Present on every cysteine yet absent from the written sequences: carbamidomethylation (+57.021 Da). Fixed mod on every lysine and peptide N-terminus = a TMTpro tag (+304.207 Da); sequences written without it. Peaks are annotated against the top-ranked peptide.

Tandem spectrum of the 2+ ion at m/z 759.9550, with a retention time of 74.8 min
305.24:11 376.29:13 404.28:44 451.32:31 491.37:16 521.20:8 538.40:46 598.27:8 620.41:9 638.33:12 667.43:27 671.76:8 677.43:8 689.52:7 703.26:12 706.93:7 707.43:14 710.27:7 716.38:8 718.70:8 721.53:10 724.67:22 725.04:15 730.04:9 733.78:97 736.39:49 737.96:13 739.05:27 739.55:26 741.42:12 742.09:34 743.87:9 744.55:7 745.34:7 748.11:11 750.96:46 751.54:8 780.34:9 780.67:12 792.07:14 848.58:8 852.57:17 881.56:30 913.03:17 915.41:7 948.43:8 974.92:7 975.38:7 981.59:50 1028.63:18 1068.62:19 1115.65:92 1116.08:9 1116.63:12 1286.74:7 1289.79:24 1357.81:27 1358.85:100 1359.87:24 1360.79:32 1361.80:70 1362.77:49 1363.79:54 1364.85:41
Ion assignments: [(451.32, "y1"), (538.40, "y2"), (667.43, "y3"), (881.56, "y5"), (1028.63, "y6"), (1115.65, "y7"), (404.28, "b1"), (491.37, "b2"), (638.33, "b3"), (739.55, "b4"), (852.57, "b5"), (981.59, "b6"), (1068.62, "b7"), (620.41, "b3-18"), (721.53, "b4-18"), (376.29, "a1"), (750.96, "parent-18^2")]
Rank 1: VSFTLESK [high, 99%]
PTMs: only the fixed ones
Chemical formula: C57[13C]14H117N11[15N]4O20
Theoretical neutral mass: 1517.8950 Da
Mass error: +0.3 ppm
Intensity explained: 34%
Cleavages seen: 7 of 7
Taxon: Streptomyces formicae
Neutral mass: 1517.895 Da

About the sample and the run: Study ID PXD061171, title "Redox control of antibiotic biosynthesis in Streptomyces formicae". The sample comes from Streptomyces formicae. Recorded for this sample: material: whole-cell biomass; medium: SFM agar; time: 5 days growth. The protein sample was treated with trypsin for digestion. How were the spectra acquired? On Orbitrap Eclipse, using CID. The fragment scans are low resolution (about ±0.5 m/z).